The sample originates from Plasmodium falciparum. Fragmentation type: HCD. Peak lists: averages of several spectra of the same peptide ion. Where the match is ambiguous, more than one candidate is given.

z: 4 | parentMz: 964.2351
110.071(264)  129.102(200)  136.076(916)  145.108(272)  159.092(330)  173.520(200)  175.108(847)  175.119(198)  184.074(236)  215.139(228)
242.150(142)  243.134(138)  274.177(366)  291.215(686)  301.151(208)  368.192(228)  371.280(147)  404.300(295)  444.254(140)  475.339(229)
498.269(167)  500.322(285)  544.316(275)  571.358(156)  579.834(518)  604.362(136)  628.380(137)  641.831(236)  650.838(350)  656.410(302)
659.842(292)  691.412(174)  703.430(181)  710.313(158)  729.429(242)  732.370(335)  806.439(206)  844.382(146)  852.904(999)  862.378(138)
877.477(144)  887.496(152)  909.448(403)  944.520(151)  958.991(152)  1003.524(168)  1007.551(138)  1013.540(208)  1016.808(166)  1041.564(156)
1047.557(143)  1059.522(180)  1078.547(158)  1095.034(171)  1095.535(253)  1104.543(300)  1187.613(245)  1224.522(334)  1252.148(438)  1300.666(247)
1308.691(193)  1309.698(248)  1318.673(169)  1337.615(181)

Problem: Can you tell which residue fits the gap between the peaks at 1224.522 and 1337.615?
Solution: The interval measures 113.093 and matches leucine or isoleucine (L/I), residue mass 113.084.

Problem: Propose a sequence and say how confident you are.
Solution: [iTRAQ4plex]-ILEAGTGTGC[Carbamidomethyl]LTYALANSVLPNGVIHTFEYNEER
Estimated confidence: near certain

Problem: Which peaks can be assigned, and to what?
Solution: y14^2+ at 852.904, imm Y at 136.076, y15^2+ at 909.448, y9 at 1224.522, b10 at 1104.543, b3 at 500.322, cleaved tag at 145.108, imm H at 110.071, y19^2+ isotope at 1095.535, b12-H2O at 1300.666, b6 at 729.429, internal-PNGV at 368.192, internal-NSV at 301.151, y1 at 175.119, y10 at 1337.615, y18^2+ at 1059.522, y19^2+ at 1095.034, b12 at 1318.673, y5 at 710.313, b4 at 571.358, y16^2+ at 958.991, b8 at 887.496, b9 at 944.520, b2 at 371.280, y14-NH3^2+ at 844.382, b5 at 628.380

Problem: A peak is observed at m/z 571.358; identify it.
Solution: It is b4 at m/z 571.358: the first 4 residues (ILEA), charge 1+.

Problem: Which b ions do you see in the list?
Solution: b2, b3, b4, b5, b6, b8, b9, b10 and b12.

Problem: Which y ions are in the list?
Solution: y1, y5, y9, y10, y14, y15, y16, y18 and y19.